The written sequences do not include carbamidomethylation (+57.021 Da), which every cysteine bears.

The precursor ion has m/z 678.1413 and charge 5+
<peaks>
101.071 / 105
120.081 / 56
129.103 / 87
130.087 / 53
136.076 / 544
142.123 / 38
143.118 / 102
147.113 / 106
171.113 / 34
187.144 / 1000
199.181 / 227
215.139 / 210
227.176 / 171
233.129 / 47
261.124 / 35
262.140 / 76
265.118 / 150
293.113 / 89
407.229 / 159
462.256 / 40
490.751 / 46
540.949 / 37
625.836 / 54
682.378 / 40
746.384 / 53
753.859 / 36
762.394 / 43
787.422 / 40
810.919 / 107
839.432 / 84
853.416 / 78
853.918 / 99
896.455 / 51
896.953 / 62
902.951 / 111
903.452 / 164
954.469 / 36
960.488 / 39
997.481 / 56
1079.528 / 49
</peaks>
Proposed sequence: TLYENFQRGLAVSDNGPCLGYRKPNQPYK with an M+1 precursor
Reliability: 85%
Modified residues: only the fixed ones; Backbone bonds with an ion: 12 of 28; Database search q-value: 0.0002; Protein: Long-chain-fatty-acid--CoA ligase 5 (Acsl5, Q8JZR0); Position in protein: 76-104; Neutral mass: 3385.670 Da (M+1 peak); Order not shown by the fragments: T1-L2, Y3-E4, N5-V12, S13-D14, G20-K23, P24-Q26, P27-Y28
Assignments:
- Imm-Q, 101.071
- Imm-F, 120.081
- y1-H2O, 129.103
- y1-NH3, 130.087
- Imm-Y, 136.076
- int GL-CO, 143.118
- y1, 147.113
- int GL, 171.113
- a2, 187.144
- b2, 215.139
- int PY-CO, 233.129
- int PY, 261.124
- int YE-CO, 265.118
- int YE, 293.113
- y3, 407.229
- y13+++, 540.949
- y10++, 625.836
- y11++, 682.378
- y6, 746.384
- y12++, 762.394
- y13++, 810.919
- y14++, 839.432
- y15++, 896.455
- y15++ isotope, 896.953
- y25+++, 960.488
- y17++, 997.481

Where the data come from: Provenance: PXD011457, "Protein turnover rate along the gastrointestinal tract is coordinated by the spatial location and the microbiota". Organism: Mus musculus. Sample conditions: fraction: SAX fraction pH 3. Digestion protease: trypsin. The peptide ions were fragmented by HCD.